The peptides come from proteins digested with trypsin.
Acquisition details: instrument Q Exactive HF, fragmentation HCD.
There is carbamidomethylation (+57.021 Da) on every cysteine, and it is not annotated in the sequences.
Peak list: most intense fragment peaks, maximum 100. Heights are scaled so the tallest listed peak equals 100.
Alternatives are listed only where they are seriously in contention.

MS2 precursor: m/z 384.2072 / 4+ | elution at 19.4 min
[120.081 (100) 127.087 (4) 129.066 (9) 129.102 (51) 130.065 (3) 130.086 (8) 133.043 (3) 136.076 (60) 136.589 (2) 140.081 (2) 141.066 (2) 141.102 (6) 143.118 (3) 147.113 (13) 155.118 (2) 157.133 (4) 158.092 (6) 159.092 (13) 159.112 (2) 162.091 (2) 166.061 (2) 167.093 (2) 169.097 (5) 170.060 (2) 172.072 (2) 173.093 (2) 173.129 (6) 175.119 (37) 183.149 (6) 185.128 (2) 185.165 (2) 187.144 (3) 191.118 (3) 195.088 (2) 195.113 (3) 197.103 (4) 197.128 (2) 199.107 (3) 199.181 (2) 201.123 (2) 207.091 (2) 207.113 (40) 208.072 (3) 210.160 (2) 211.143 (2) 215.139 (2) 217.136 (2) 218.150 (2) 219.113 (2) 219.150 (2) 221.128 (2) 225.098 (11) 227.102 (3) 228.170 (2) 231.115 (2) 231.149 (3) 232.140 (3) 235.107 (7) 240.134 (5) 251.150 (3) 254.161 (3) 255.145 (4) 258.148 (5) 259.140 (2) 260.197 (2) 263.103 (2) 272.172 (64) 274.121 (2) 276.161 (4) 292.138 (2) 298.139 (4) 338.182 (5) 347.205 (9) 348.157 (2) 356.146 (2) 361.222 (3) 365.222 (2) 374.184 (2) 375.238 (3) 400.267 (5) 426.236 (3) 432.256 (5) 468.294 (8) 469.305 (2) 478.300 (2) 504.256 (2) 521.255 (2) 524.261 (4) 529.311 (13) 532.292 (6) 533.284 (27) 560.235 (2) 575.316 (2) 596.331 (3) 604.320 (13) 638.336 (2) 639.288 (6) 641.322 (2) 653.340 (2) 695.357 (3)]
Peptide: KVFAEKPAEFDPR (highly likely, 90%)
PTMs: none
Elemental formula: C71H108N18O20
Monoisotopic mass: 1532.7987 Da
Mass error: +0.6 ppm
Matched intensity: 33%
Order not fixed by the main ion series: K1-V2, A4-E5, K6-D11
Assignments: 175.12 [y1 +R], 272.17 [y2 +P], 136.59 [y2++], 228.17 [b2 +KV], 375.24 [b3 +F], 575.32 [b5 +AE], 158.09 [y1-NH3], 254.16 [y2-H2O], 255.15 [y2-NH3], 210.16 [b2-H2O], 211.14 [b2-NH3], 298.14 [internal PAE], 348.16 [internal FAE], 426.24 [internal AEKP], 560.24 [internal PAEFD], 120.08 [immonium F]